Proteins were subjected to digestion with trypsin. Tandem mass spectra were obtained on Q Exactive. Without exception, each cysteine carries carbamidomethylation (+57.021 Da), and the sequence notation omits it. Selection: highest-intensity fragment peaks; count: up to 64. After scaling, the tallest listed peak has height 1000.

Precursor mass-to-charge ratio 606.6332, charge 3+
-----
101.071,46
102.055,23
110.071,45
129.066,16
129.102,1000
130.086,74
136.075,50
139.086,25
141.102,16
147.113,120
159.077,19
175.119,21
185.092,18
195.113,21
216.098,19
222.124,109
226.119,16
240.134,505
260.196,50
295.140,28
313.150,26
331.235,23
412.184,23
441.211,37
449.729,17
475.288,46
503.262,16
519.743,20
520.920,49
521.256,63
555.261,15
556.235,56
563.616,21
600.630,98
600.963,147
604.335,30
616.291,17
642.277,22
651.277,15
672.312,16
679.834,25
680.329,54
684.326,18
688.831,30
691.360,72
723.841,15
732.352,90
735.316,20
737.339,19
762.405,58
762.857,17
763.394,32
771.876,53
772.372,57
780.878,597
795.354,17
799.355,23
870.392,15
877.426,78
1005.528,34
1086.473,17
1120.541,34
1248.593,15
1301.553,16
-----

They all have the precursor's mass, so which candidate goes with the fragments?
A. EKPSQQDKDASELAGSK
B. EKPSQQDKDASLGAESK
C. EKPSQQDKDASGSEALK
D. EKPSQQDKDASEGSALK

Option: D; peptide: EKPSQQDKDASEGSALK.

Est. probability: 0.99
Interpreted peaks:
- 101.07: imm. Q
- 102.06: a1
- 129.10: y1-H2O
- 130.09: y1-NH3
- 147.11: y1
- 159.08: internal AS
- 185.09: internal PS
- 216.10: internal SQ
- 240.13: b2-H2O
- 260.20: y2
- 295.14: internal PSQ-H2O
- 313.15: internal PSQ
- 331.24: y3
- 441.21: internal PSQQ
- 475.29: y5
- 503.26: y10^2+
- 519.74: b9-H2O^2+
- 520.92: y15^3+
- 521.26: y15^3+ isotope
- 555.26: b10-H2O^2+
- 556.24: internal PSQQD
- 563.62: y16^3+
- 600.63: parent-H2O^3+
- 600.96: parent-NH3^3+
- 604.34: y6
- 616.29: y12-NH3^2+
- 672.31: b12^2+
- 679.83: y13-H2O^2+
- 680.33: b6-H2O
- 684.33: internal PSQQDK
- 688.83: y13^2+
- 691.36: y7
- 723.84: y14-NH3^2+
- 732.35: y14^2+
- 735.32: b14-H2O^2+
- 762.41: y8
- 771.88: y15-H2O^2+
- 772.37: y15-NH3^2+
- 780.88: y15^2+
- 795.35: b7-H2O
- 877.43: y9
- 1005.53: y10
- 1120.54: y11
- 1248.59: y12